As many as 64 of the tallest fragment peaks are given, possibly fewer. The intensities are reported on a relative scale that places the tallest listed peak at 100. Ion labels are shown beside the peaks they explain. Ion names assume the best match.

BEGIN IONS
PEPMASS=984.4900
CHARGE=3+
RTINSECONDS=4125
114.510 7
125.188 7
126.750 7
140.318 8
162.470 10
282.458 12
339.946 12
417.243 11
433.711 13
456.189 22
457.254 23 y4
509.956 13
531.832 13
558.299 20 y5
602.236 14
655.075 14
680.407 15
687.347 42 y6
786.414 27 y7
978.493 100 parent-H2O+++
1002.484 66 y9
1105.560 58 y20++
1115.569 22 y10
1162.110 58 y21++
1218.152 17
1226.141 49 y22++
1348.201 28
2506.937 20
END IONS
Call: QEGWQLAASRFQGTLYLSEVETPNAR
Probability correct: 0.90
Calculated monoisotopic mass: 2950.4573 Da | Precursor error: -3.1 ppm | Bonds covered: 9 of 25 | Source protein: Decapping and exoribonuclease protein (DXO, O77932) | Species: Homo sapiens | Precursor neutral mass: 2950.448 Da

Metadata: The biological source of the sample is Homo sapiens. Proteolysis was carried out with trypsin. For these spectra the fragmentation method was HCD.